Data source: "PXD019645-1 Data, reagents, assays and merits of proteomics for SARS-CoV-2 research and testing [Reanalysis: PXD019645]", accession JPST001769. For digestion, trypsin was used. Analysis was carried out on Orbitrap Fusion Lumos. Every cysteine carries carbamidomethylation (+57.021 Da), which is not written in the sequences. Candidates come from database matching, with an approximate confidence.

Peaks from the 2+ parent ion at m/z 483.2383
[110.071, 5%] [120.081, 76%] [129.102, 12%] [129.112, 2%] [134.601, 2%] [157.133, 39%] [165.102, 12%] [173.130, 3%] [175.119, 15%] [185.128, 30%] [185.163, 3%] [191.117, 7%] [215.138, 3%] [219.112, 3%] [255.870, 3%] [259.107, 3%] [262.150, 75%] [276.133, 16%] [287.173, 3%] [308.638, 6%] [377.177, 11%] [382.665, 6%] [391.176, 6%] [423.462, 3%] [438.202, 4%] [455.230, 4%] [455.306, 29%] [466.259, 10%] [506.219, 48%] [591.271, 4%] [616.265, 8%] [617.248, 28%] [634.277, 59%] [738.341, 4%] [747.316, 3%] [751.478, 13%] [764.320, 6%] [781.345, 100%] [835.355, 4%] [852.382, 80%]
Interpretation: LAFQEDSR
Probability: 0.99
Mods: none
Chemical formula: C41H64N12O15
Monoisotopic mass: 964.4614 Da
Error: +0.7 ppm
Neutral mass: 964.462 Da
Fragment matches:
* 781.345 = y(6)
* 852.382 = y(7)
* 120.081 = imm. F
* 262.150 = y(2)
* 634.277 = y(5)
* 506.219 = y(4)
* 157.133 = a(2)
* 185.128 = b(2)
* 617.248 = y(5)-NH3
* 276.133 = internal FQ
* 175.119 = y(1)
* 377.177 = y(3)
* 616.265 = y(5)-H2O
* 191.117 = internal AF-CO
* 764.320 = y(6)-NH3
* 382.665 = y(6)-NH3^2
* 308.638 = y(5)-H2O^2
* 391.176 = y(6)^2
* 835.355 = y(7)-NH3
* 219.112 = internal AF
* 129.112 = imm. R